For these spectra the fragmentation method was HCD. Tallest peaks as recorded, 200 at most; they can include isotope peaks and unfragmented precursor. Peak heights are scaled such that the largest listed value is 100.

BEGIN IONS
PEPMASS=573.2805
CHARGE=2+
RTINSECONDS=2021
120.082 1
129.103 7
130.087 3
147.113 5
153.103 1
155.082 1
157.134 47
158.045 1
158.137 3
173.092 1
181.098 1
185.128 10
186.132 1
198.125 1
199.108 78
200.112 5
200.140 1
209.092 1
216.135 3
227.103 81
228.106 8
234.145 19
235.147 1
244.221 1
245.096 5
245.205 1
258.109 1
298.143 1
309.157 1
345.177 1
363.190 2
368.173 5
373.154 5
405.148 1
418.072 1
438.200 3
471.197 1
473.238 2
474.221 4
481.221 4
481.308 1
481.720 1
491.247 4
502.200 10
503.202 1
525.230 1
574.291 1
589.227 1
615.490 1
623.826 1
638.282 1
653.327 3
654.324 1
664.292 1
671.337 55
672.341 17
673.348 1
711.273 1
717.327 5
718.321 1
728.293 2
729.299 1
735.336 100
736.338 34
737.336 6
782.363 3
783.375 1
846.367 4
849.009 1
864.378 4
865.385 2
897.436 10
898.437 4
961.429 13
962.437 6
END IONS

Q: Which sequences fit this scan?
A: ALPEPM[+15.9949]QESK (high)

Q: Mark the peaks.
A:
m/z 147.113: y1
m/z 234.145: y2
m/z 363.190: y3
m/z 491.247: y4
m/z 638.282: y5
m/z 735.336: y6
m/z 368.173: y6++
m/z 864.378: y7
m/z 961.429: y8
m/z 481.221: y8++
m/z 185.128: b2
m/z 129.103: y1-H2O
m/z 130.087: y1-NH3
m/z 216.135: y2-H2O
m/z 345.177: y3-H2O
m/z 473.238: y4-H2O
m/z 474.221: y4-NH3
m/z 671.337: y6-CH4SO
m/z 717.327: y6-H2O
m/z 846.367: y7-H2O
m/z 897.436: y8-CH4SO
m/z 157.134: a2
m/z 199.108: internal PE-CO
m/z 209.092: internal PE-H2O
m/z 227.103: internal PE
m/z 245.096: internal PM[+15.9949]
m/z 258.109: internal QE
m/z 373.154: internal PM[+15.9949]Q
m/z 405.148: internal M[+15.9949]QE
m/z 502.200: internal EPM[+15.9949]Q
m/z 589.227: internal PM[+15.9949]QES
m/z 728.293: internal PEPM[+15.9949]QE
m/z 158.137: a2 13C
m/z 186.132: b2 13C
m/z 200.112: internal PE-CO 13C
m/z 228.106: internal PE 13C
m/z 235.147: y2 13C
m/z 481.720: y8++ 13C
m/z 503.202: internal EPM[+15.9949]Q 13C
m/z 672.341: y6-CH4SO 13C
m/z 673.348: y6-CH4SO 13C2
m/z 729.299: internal PEPM[+15.9949]QE 13C
m/z 736.338: y6 13C
m/z 737.336: y6 13C2
m/z 865.385: y7 13C
m/z 898.437: y8-CH4SO 13C
m/z 962.437: y8 13C